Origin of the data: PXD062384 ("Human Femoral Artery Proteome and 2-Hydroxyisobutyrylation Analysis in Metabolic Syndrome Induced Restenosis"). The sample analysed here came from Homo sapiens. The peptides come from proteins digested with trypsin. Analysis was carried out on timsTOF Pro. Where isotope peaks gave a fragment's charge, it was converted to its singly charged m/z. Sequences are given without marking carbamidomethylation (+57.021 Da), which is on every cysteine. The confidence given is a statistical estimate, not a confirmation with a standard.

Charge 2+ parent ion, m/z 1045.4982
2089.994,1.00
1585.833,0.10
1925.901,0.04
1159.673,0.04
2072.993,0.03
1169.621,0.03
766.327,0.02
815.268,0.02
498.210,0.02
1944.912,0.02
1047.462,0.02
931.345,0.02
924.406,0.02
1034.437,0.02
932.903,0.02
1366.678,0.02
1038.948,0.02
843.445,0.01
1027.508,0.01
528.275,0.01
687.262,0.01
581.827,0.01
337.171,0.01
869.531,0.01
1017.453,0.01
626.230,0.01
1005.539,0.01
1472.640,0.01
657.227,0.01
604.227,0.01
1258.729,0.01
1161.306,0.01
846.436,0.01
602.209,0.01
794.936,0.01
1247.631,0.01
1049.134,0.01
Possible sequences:
  MEEDPDDVPHGHITSLAVK (strong)
Formula: C89H140N24O32S | Theoretical neutral mass: 2088.9786 Da | Intensity explained: 73% | Cleavages seen: 5 of 18 | Precursor neutral mass: 2088.982 Da | Order not shown by the fragments: M1-D4, P9-I13, T14-K19
Explained peaks: [(2089.994, "p"), (1585.833, "y15"), (1925.901, "b18-H2O"), (1159.673, "y11"), (931.345, "b8"), (1472.640, "b13"), (1258.729, "y12"), (602.209, "b5")]